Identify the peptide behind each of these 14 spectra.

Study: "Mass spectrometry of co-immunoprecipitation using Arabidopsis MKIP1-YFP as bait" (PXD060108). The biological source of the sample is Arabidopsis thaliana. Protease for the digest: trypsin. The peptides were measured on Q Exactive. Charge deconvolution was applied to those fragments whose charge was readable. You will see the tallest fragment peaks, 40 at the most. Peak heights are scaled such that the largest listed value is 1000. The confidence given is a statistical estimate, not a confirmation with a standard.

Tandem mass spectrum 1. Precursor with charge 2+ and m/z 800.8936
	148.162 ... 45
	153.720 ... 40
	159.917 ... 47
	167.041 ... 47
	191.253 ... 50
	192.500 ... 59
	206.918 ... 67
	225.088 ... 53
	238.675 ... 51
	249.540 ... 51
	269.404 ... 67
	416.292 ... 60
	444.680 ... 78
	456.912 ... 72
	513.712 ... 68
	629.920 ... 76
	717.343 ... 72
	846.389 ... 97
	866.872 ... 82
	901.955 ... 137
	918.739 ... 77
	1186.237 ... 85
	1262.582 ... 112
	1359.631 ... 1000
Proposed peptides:
  GLAPSESIEGEENLR 90%
Chemical formula: C66H109N19O27 | Cleavages seen: 4 of 14 | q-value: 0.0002 | Measured neutral mass: 1599.773 Da
Peak identities:
717.34 y6
846.39 y7
1262.58 y11
1359.63 y12

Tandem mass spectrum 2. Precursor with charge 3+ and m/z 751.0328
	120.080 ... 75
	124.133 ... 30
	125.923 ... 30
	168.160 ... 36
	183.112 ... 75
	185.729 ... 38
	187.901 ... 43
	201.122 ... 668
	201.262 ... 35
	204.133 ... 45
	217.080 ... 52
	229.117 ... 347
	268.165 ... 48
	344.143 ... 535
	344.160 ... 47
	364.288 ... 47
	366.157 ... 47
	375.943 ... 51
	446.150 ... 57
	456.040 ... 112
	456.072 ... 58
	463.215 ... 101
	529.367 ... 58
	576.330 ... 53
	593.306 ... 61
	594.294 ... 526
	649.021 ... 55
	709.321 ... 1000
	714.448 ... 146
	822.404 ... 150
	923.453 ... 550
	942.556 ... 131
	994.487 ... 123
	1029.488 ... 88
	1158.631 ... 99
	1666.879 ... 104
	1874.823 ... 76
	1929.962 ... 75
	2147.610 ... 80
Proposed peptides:
  LDDFPVADGVEVATIDSFQGR 90%
Chemical formula: C99H151N25O35 | Cleavages seen: 8 of 20 | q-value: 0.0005 | Measured neutral mass: 2250.077 Da
Peak identities:
120.08 F immonium
201.12 a2
229.12 b2
268.17 int. PVA
344.14 b3
463.22 int. IDSF
594.29 y5
709.32 y6
822.40 y7
923.45 y8
994.49 y9
1029.49 b10

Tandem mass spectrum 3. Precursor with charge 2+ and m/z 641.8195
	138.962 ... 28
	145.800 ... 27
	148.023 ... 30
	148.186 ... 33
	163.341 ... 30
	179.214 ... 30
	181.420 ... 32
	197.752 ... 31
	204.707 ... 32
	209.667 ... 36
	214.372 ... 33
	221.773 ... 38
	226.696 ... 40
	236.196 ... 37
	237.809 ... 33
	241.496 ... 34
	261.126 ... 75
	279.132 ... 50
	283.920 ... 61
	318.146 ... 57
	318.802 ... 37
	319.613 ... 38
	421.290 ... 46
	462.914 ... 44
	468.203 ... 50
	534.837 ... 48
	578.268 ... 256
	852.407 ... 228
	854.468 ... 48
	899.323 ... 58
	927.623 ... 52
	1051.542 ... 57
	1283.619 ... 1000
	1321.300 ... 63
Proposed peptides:
  M[Oxidation]LGIPTGFDSTK 90%
Chemical formula: C56H91N13O19S | Cleavages seen: 3 of 11 | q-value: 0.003 | Measured neutral mass: 1281.624 Da
Peak identities:
261.13 b2
318.15 b3
852.41 y8

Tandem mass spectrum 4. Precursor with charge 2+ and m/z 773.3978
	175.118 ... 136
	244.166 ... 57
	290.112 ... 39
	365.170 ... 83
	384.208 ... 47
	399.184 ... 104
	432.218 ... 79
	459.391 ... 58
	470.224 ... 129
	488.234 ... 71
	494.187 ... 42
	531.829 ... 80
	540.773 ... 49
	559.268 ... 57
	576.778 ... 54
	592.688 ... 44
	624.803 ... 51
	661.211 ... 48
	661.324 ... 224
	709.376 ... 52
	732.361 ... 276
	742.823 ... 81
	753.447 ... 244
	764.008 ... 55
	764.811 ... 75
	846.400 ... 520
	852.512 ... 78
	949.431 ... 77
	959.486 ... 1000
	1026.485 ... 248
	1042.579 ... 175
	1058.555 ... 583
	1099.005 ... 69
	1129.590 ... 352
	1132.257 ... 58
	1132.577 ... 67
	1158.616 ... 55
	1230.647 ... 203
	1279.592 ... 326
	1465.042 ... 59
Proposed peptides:
  DSLTAVLNATQAADR 99%
Chemical formula: C63H108N20O25 | Cleavages seen: 9 of 14 | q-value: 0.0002 | Measured neutral mass: 1544.781 Da
Peak identities:
175.12 y1
399.18 b4-H2O
432.22 y4
470.22 b5-H2O
488.23 b5
661.32 y6
732.36 y7
846.40 y8
959.49 y9
1058.56 y10
1129.59 y11
1230.65 y12

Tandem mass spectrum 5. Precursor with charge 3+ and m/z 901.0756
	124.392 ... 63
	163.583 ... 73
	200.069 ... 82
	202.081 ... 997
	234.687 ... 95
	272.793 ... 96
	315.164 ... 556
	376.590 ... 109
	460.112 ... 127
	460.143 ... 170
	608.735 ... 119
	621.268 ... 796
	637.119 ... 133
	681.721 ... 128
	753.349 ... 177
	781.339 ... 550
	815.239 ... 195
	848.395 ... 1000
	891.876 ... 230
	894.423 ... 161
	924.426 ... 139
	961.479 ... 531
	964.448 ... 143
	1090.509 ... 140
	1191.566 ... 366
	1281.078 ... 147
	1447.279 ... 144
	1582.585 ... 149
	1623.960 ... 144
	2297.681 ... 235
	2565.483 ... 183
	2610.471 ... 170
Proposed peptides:
  SNIFSNSNVTMADETEINLSEEEK 90%
Chemical formula: C111H177N29O47S | Cleavages seen: 7 of 23 | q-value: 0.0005 | Measured neutral mass: 2700.205 Da
Peak identities:
202.08 b2
315.16 b3
621.27 y5
848.40 y7
961.48 y8
1090.51 y9
1191.57 y10

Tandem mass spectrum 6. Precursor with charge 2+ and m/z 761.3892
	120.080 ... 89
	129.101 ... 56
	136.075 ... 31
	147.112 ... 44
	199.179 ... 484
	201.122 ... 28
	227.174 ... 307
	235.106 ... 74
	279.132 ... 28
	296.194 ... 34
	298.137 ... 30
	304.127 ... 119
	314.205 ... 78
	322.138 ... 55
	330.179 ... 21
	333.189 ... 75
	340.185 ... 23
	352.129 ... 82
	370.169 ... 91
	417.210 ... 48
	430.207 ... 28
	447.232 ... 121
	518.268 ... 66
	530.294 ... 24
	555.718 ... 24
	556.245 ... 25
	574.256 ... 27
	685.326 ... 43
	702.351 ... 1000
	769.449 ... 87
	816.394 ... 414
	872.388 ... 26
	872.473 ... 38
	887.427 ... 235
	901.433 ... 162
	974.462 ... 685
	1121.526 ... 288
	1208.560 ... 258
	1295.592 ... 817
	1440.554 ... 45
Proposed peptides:
  LLSSFSANPSANWK 99%
Chemical formula: C69H104N18O21 | Cleavages seen: 11 of 13 | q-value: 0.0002 | Measured neutral mass: 1520.764 Da
Peak identities:
120.08 F immonium
129.10 y1-H2O
147.11 y1
199.18 a2
201.12 int. LS
227.17 b2
235.11 int. SF
296.19 b3-H2O
304.13 int. SSF-H2O
314.21 b3
322.14 int. SSF
333.19 y2
370.17 int. SANP
430.21 y3-NH3
447.23 y3
518.27 y4
530.29 b5-H2O
556.25 int. PSANW
685.33 y6-NH3
702.35 y6
816.39 y7
887.43 y8
974.46 y9
1121.53 y10
1208.56 y11
1295.59 y12

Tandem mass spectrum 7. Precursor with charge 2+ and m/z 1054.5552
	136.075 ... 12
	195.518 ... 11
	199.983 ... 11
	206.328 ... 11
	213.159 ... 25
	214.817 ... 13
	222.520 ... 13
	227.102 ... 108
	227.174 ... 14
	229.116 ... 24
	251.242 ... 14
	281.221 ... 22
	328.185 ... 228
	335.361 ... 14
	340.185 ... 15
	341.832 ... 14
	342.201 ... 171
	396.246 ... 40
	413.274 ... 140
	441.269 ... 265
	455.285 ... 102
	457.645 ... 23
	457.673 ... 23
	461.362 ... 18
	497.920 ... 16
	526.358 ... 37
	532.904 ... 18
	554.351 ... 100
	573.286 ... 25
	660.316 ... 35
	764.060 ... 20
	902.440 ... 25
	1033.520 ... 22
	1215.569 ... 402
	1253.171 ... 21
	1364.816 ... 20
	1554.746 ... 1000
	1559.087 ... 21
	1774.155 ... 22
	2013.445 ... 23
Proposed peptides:
  VLDLLPEIPTDEISPEEAK 90%
Chemical formula: C94H154N20O34 | Cleavages seen: 8 of 18 | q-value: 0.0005 | Measured neutral mass: 2107.096 Da
Peak identities:
213.16 b2
227.10 int. PE
227.17 int. LL
229.12 int. LD
328.19 b3
340.19 int. LPE
342.20 int. LDL
413.27 a4
441.27 b4
455.29 int. LDLL
526.36 a5
554.35 b5
573.29 y5
660.32 y6
902.44 y8
1215.57 y11
1554.75 y14

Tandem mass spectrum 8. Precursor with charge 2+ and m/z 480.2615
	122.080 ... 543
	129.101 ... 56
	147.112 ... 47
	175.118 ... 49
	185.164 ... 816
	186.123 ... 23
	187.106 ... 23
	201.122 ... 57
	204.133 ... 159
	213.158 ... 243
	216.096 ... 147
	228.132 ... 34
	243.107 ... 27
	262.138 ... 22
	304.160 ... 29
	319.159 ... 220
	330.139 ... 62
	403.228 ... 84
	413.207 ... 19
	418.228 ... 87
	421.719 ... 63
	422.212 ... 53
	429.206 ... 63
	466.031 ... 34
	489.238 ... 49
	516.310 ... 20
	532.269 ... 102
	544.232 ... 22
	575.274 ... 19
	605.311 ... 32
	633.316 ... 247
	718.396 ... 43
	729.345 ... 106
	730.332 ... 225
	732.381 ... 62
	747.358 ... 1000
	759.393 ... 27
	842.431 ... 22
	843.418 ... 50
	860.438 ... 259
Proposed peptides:
  VLNTNVDGK 99%
Chemical formula: C40H70N12O15 | Cleavages seen: 8 of 8 | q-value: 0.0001 | Measured neutral mass: 958.508 Da
Peak identities:
129.10 y1-H2O
147.11 y1
185.16 a2
186.12 y2-H2O
187.11 y2-NH3
204.13 y2
213.16 b2
216.10 int. NT
228.13 int. LN
319.16 y3
330.14 int. NTN
418.23 y4
421.72 y8-H2O 2+
422.21 y8-NH3 2+
429.21 int. NTNV
532.27 y5
633.32 y6
729.35 y7-H2O
730.33 y7-NH3
747.36 y7
842.43 y8-H2O
843.42 y8-NH3
860.44 y8

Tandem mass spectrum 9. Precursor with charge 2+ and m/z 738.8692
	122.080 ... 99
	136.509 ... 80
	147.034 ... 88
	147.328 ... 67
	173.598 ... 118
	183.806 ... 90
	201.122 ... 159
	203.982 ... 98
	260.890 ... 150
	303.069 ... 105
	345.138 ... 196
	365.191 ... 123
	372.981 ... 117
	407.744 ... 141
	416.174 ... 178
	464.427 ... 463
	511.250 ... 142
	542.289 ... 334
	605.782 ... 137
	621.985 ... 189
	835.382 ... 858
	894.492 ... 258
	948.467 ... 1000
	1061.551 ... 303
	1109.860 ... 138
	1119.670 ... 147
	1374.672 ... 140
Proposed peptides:
  TDQAILSNSSDLGR 90%
Chemical formula: C59H101N19O25 | Cleavages seen: 4 of 13 | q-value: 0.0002 | Measured neutral mass: 1475.724 Da
Peak identities:
201.12 int. LS
345.14 b3
416.17 b4
511.25 b5-H2O
835.38 y8
948.47 y9
1061.55 y10

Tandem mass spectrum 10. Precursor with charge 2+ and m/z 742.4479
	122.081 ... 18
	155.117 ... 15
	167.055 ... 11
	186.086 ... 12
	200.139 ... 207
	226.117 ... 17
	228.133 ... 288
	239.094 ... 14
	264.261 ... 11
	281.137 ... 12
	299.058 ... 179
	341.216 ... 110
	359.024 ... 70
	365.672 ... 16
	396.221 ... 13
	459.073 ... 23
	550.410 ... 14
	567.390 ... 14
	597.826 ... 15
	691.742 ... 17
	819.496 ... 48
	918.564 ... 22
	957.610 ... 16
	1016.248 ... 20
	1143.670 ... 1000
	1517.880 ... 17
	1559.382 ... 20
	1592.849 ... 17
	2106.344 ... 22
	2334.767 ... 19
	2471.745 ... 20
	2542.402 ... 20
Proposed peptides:
  NIIPQVALFDLLK 90%
Chemical formula: C71H118N16O18 | Cleavages seen: 4 of 12 | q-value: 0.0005 | Measured neutral mass: 1482.881 Da
Peak identities:
200.14 a2
226.12 int. PQ
228.13 b2
341.22 b3
396.22 int. PQVA
819.50 y7
918.56 y8
1143.67 y10

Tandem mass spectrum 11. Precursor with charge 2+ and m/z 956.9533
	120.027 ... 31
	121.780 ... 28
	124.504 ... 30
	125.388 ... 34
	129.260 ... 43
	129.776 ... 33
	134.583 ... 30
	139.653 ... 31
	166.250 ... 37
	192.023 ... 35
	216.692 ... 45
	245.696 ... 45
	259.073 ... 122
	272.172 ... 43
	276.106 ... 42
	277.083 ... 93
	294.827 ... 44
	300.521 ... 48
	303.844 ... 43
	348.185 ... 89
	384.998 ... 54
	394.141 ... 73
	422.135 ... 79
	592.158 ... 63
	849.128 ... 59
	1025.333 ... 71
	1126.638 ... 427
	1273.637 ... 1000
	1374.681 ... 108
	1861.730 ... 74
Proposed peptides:
  EM[Oxidation]YVTPPDTDIYSIPR 90%
Chemical formula: C85H129N19O29S | Cleavages seen: 4 of 15 | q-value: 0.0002 | Measured neutral mass: 1911.892 Da
Peak identities:
259.07 b2-H2O
272.17 y2
277.08 b2
422.14 b3-H2O
1273.64 y11
1374.68 y12

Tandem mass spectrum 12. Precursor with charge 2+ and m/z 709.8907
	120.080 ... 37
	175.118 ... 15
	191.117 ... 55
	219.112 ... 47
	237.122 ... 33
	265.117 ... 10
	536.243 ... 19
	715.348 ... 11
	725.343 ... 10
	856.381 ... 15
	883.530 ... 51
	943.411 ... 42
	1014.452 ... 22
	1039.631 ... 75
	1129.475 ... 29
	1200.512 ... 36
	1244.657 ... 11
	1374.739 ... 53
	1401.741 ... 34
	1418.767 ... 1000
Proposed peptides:
  TYDRPTIIVANR 90%
Chemical formula: C62H103N19O19 | Cleavages seen: 4 of 11 | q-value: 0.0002 | Measured neutral mass: 1417.767 Da
Peak identities:
175.12 y1
237.12 a2
265.12 b2
536.24 b4
883.53 y8
1039.63 y9
1244.66 b11
1418.77 precursor

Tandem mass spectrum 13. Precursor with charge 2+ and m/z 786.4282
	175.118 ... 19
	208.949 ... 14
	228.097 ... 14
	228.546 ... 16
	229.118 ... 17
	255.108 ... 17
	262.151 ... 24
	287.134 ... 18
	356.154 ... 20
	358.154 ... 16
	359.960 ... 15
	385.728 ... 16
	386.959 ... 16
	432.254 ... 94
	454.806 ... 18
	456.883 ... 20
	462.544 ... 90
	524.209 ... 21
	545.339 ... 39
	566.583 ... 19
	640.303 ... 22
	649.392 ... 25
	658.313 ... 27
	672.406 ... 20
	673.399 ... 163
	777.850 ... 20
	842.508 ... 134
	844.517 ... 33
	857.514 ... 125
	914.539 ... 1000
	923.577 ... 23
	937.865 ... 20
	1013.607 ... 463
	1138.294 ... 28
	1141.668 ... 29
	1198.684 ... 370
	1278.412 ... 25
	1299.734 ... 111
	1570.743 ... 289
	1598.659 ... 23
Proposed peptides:
  GGGTTGQVGAIQLGISR 99%
Chemical formula: C65H114N22O23 | Cleavages seen: 11 of 16 | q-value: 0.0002 | Measured neutral mass: 1570.842 Da
Peak identities:
175.12 y1
255.11 b4-H2O
262.15 y2
287.13 int. TGQ
356.15 b5-H2O
432.25 y4
545.34 y5
640.30 b8-H2O
658.31 b8
673.40 y6
857.51 y8
914.54 y9
1013.61 y10
1141.67 y11
1198.68 y12
1299.73 y13

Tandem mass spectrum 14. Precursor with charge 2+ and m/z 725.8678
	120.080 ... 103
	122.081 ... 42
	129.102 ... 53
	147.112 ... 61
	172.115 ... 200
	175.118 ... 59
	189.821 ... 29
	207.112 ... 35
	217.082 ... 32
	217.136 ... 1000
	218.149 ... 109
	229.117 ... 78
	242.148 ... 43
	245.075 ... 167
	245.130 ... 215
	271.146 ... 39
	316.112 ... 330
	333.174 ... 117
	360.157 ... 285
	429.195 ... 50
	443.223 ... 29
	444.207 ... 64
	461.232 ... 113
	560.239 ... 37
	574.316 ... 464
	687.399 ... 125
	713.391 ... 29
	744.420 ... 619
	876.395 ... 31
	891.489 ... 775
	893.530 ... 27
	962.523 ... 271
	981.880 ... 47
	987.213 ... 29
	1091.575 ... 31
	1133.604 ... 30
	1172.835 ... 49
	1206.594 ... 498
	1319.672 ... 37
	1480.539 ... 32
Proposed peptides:
  MLDEAFGILQDAK 99%
Chemical formula: C64H103N15O21S | Cleavages seen: 12 of 12 | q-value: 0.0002 | Measured neutral mass: 1449.721 Da
Peak identities:
120.08 F immonium
129.10 y1-H2O
147.11 y1
217.08 int. DE-CO
217.14 a2
218.15 y2
229.12 int. LD
242.15 int. LQ
245.08 int. DE
245.13 b2
316.11 int. DEA
333.17 y3
360.16 b3
429.20 int. LDEA
443.22 y4-H2O
444.21 y4-NH3
461.23 y4
560.24 b5
574.32 y5
687.40 y6
744.42 y7
891.49 y8
962.52 y9
1091.58 y10
1206.59 y11
1319.67 y12